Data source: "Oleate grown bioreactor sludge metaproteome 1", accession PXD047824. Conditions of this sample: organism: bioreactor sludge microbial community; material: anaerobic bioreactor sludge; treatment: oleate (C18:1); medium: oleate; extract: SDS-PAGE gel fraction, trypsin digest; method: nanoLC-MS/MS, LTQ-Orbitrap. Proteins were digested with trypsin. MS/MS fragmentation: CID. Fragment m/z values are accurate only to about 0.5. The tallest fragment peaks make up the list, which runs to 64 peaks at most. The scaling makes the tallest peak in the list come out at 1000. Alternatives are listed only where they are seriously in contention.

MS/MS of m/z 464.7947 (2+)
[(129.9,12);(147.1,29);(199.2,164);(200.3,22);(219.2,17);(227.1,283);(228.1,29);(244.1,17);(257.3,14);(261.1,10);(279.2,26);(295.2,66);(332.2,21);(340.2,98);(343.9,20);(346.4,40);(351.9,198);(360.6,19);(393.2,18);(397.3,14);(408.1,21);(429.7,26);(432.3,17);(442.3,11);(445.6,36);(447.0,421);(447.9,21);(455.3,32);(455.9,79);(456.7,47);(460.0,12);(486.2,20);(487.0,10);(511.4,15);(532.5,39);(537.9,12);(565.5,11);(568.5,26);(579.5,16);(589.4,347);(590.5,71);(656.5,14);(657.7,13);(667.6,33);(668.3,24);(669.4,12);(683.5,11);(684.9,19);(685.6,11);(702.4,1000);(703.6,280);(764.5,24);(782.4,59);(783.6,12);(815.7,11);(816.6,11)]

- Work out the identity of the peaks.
  y1 (147.1), y3 (346.4), y5 (532.5), y6 (589.4), y6++ (295.2), y7 (702.4), y7++ (351.9), b2 (227.1), b3 (340.2), b8 (782.4), b8-H2O (764.5), a2 (199.2), precursor-H2O++ (455.9), y6 isotope (590.5), y7 isotope (703.6), b8 isotope (783.6)

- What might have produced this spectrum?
  LLIGSVAQK
Chance of being right: 99%

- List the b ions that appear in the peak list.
  b2, b3 and b8.

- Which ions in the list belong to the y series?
  y1, y3, y5, y6 and y7.

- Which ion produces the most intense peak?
  It is y7 at m/z 702.4: the last 7 residues (IGSVAQK), charge 1+.

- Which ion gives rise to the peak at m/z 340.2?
  Identity of m/z 340.2: b3 - the first 3 residues (LLI), charge 1+.